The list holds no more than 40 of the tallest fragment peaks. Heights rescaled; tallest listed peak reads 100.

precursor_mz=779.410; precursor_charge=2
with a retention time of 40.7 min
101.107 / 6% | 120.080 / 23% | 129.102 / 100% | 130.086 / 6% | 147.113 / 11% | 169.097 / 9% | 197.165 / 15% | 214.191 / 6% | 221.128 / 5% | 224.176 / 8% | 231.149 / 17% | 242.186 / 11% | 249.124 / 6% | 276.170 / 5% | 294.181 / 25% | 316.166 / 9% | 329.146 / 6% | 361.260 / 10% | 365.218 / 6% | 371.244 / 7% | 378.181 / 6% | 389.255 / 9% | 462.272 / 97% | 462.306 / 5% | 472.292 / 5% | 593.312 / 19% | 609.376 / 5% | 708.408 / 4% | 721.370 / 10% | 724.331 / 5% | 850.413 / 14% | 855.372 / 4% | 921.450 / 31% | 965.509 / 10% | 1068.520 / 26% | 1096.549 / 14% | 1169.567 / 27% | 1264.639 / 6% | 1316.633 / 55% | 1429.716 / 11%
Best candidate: KIFTFAEQMPAFK, 0.99
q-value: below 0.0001
Measured neutral mass: 1556.805 Da
Residues whose order the peaks leave open: none
Ion assignments: 101.107 = a1, 120.080 = imm(F), 129.102 = y1-H2O, 130.086 = y1-NH3, 147.113 = y1, 169.097 = int. PA, 214.191 = a2, 221.128 = int. FT-CO, 224.176 = b2-H2O, 242.186 = b2, 249.124 = int. FT, 276.170 = y2-H2O, 294.181 = y2, 316.166 = int. PAF, 329.146 = int. AEQ, 361.260 = a3, 365.218 = y3, 371.244 = b3-H2O, 389.255 = b3, 462.272 = y4, 472.292 = b4-H2O, 593.312 = y5, 708.408 = b6, 721.370 = y6, 850.413 = y7, 921.450 = y8, 965.509 = b8, 1068.520 = y9, 1096.549 = b9, 1169.567 = y10, 1264.639 = b11, 1316.633 = y11, 1429.716 = y12

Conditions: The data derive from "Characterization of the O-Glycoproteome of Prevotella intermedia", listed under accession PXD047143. The sample was obtained from Prevotella intermedia ATCC 25611 = DSM 20706. Recorded for this sample: strain: ATCC 25611. The protein sample was treated with trypsin for digestion. Spectra were acquired on Orbitrap Fusion Lumos.